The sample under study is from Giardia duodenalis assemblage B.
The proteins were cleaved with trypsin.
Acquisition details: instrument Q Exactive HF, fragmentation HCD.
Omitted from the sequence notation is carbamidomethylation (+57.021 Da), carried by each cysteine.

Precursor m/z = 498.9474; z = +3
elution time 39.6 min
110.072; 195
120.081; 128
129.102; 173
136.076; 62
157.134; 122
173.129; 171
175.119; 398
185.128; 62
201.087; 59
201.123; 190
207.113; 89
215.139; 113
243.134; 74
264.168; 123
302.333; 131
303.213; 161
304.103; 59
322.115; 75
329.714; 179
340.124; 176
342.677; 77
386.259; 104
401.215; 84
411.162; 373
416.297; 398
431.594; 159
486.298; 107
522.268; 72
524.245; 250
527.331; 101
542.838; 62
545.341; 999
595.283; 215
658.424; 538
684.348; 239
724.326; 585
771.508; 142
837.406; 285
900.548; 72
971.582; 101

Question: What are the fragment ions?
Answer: y1 +R 175.119; y2 +K 303.213; y3 +I 416.297; y4 +E 545.341; y5 +L 658.424; y5++ 329.714; y6 +L 771.508; y6++ 386.259; y7 +E 900.548; y8 +A 971.582; y8++ 486.298; y9++ +I 542.838; y11+++ +HA 431.594; b3 +DSH 340.124; b4 +A 411.162; b5 +I 524.245; b6 +A 595.283; b7 +E 724.326; b8 +L 837.406; y4-H2O 527.331; y4-H2O++ 264.168; b3-H2O 322.115; int AI-CO 157.134; int AI 185.128; int AE 201.087; int EL-CO 215.139; int EL 243.134; immonium H 110.072

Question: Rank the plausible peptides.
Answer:
1) DSHAIAELLEIKR: 0.99